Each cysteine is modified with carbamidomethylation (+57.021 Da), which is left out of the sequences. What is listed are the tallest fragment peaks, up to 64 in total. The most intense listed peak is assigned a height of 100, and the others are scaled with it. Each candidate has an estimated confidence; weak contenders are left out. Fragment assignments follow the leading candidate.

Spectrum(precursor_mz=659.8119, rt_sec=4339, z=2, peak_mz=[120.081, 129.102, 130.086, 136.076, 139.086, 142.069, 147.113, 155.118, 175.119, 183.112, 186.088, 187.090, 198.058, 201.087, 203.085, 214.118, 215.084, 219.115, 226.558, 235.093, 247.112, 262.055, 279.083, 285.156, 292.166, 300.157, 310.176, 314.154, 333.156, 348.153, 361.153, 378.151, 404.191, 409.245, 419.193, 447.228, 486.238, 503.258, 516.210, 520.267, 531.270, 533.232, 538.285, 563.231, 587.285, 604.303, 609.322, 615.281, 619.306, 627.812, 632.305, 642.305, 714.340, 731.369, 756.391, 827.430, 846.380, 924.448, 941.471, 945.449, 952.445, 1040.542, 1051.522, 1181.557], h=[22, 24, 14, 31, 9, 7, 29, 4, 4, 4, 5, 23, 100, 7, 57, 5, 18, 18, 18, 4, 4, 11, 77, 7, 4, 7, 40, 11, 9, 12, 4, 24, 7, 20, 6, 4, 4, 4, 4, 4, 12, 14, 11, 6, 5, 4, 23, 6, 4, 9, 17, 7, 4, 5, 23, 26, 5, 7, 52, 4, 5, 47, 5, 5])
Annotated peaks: 120.081 = imm(F), 129.102 = y1-H2O, 130.086 = y1-NH3, 136.076 = imm(Y), 147.113 = y1, 186.088 = internal-NA, 201.087 = internal-AE, 214.118 = internal-VN, 215.084 = b2-CH4SO, 219.115 = internal-M(ox)V-CO, 247.112 = internal-M(ox)V, 279.083 = b2, 285.156 = internal-VNA, 292.166 = y2-H2O, 300.157 = internal-AEV, 310.176 = y2, 314.154 = b3-CH4SO, 333.156 = internal-NAF, 348.153 = internal-FAE, 361.153 = internal-M(ox)VN, 378.151 = b3, 404.191 = internal-NAFA, 409.245 = y3, 419.193 = internal-AFAE, 538.285 = y4, 563.231 = b5, 609.322 = y5, 627.812 = p-CH4SO^2, 756.391 = y6, 827.430 = y7, 846.380 = b8-CH4SO, 924.448 = y8-NH3, 941.471 = y8, 945.449 = b9-CH4SO, 1040.542 = y9
Sequences that fit:
1) MM(ox)VNAFAEVYK [65%]
2) M(ox)MVNAFAEVYK [35%]
The doubt is over which residue is modified.
Precursor neutral mass: 1317.609 Da

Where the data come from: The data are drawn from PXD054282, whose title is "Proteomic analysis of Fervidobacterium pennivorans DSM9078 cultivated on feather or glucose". The specimen is from Fervidobacterium pennivorans DSM 9078. Recorded for this sample: strain: DSM 9078; genome: CP003260. Proteolysis was carried out with trypsin. Analysis was carried out on Orbitrap Exploris 480.